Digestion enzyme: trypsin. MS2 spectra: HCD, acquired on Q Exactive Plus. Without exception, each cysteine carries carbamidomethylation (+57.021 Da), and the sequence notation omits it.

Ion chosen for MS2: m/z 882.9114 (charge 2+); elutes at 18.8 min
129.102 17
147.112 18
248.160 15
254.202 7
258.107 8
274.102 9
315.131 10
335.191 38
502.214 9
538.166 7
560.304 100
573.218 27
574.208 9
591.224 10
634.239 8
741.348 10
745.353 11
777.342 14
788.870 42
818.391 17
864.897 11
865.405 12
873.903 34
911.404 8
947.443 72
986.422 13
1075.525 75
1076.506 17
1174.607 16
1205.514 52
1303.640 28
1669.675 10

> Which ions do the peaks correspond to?
129.10 y1-H2O, 147.11 y1, 248.16 y2, 258.11 b3-H2O, 274.10 int(SGE), 315.13 b4-H2O, 335.19 y3, 560.30 y5, 573.22 b6-H2O, 591.22 b6, 745.35 y13^2+, 788.87 y14^2+, 818.39 b8, 873.90 precursor-H2O^2+, 1075.53 y9, 1205.51 b11, 1303.64 y11

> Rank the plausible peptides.
  STSGEEVKEEEPQSTK (99%)

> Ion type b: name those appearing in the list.
b6, b8 and b11.

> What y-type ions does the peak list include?
y1, y2, y3, y5, y9, y11, y13 and y14.

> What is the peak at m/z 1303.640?
The ion observed at m/z 1303.640 is y11. It represents the last 11 residues (EVKEEEPQSTK), charge 1+.

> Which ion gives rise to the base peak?
The ion y5 accounts for m/z 560.304: the last 5 residues (PQSTK), charge 1+.